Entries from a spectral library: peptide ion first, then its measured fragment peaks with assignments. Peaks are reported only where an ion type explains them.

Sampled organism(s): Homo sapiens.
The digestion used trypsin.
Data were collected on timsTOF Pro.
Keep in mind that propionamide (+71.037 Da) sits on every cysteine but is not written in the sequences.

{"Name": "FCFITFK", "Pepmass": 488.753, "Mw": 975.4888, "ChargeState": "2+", "mz_array": [261.160, 276.169, 294.127, 294.182, 322.125, 362.209, 395.230, 435.206, 469.189, 508.317, 655.383, 829.426], "intensity_array": [13, 10, 71, 40, 49, 20, 100, 49, 12, 69, 93, 69], "ion": ["internal FI", "y2-H2O", "a2", "y2", "b2", "internal FIT", "y3", "internal CFI", "b3", "y4", "y5", "y6"]}
Confidence: near certain, 98%